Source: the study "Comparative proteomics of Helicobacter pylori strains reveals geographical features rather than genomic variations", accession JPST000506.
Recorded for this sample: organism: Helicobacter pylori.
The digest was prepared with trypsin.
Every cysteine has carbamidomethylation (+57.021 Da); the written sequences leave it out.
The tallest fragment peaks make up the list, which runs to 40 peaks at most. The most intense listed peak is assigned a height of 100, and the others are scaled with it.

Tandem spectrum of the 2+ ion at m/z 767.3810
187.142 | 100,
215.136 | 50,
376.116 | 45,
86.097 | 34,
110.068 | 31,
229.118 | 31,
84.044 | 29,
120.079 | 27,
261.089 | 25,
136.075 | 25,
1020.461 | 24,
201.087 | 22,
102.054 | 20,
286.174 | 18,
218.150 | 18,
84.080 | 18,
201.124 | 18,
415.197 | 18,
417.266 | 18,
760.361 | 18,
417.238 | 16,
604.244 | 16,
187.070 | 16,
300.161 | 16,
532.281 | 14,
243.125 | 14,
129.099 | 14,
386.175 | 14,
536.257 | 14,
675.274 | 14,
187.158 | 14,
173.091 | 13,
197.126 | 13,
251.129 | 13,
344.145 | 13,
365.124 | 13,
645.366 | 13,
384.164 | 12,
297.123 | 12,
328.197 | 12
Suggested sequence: TIAEVMEDIDAQAK
Confidence: high, 99%
Modified residues: none
Formula: C64H108N16O25S
Error: +5.4 ppm
Explained intensity: 53%
Bond coverage: 7 of 13
Observed mass: 1532.747 Da
Order not fixed by the main ion series: T1-I2, E4-V5, M6-D8, A11-Q12, A13-K14
Marked peaks: a2 187.142, b2 215.136, int MED 376.116, imm(L/I) 86.097, imm(E-H2O) 84.044, y9 1020.461, imm(E) 102.054, b3 286.174, y2 218.150, imm(K-NH3) 84.080, y2-NH3 201.124, y4 417.238, y5 532.281, b2-H2O 197.126, int DID 344.145, y6 645.366, y3-H2O 328.197